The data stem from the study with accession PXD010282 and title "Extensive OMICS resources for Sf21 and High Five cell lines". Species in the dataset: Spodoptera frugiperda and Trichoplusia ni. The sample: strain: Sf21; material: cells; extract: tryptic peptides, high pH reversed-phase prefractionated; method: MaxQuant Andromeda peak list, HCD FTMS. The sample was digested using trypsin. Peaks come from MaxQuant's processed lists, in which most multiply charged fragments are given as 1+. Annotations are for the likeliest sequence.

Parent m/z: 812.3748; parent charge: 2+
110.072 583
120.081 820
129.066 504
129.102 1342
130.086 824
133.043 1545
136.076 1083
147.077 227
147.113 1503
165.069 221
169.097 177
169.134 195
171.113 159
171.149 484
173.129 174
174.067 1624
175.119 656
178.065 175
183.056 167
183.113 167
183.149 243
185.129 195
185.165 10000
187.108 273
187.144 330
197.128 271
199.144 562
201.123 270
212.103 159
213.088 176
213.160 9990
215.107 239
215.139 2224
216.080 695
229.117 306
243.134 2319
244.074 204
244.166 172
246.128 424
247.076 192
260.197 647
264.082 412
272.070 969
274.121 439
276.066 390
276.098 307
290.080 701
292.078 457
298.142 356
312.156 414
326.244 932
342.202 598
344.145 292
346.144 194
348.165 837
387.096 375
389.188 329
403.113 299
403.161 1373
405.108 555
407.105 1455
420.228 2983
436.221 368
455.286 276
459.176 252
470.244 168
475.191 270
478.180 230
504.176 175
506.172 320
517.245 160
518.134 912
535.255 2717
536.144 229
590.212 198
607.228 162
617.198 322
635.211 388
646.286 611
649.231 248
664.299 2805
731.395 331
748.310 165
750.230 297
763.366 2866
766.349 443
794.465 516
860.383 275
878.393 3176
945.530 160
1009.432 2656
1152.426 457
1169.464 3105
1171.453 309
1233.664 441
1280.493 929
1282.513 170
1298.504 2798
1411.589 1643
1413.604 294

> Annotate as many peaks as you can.
y1-H2O at 129.102; y1-NH3 at 130.086; Imm-C(cam) at 133.043; y1 at 147.113; a2 at 185.165; int VQ[Deamidated]-CO at 201.123; b2 at 213.160; int IE-CO at 215.139; int VQ[Deamidated] at 229.117; int IE at 243.134; int C[Carbamidomethyl]L-CO at 246.128; int MD at 247.076; y2 at 260.197; int C[Carbamidomethyl]M-CO at 264.082; int EC[Carbamidomethyl]-H2O at 272.070; int C[Carbamidomethyl]L at 274.121; int DC[Carbamidomethyl] at 276.066; int EC[Carbamidomethyl] at 290.080; int C[Carbamidomethyl]M at 292.078; b3 at 326.244; int VIE at 342.202; int DVQ[Deamidated] at 344.145; int MDV at 346.144; int IEC[Carbamidomethyl] at 403.161; int Q[Deamidated]DC[Carbamidomethyl] at 405.108; int C[Carbamidomethyl]MD at 407.105; y3 at 420.228; b4 at 455.286; int VQ[Deamidated]DC[Carbamidomethyl] at 504.176; int C[Carbamidomethyl]MDV at 506.172; y4-H2O at 517.245; y4 at 535.255; int EC[Carbamidomethyl]MD at 536.144; y5-H2O at 646.286; y5 at 664.299; y6 at 763.366; y7-H2O at 860.383; y7 at 878.393; y8 at 1009.432; y9-NH3 at 1152.426; y9 at 1169.464; y10-H2O at 1280.493; y10 at 1298.504; y11 at 1411.589

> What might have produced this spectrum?
* LVIEC[Carbamidomethyl]MDVQ[Deamidated]DC[Carbamidomethyl]LK (99%)

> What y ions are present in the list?
y1, y2, y3, y4, y5, y6, y7, y8, y9, y10 and y11.

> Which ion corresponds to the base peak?
What appears at m/z 185.165 is a2, namely the first 2 residues (LV), charge 1+, minus CO.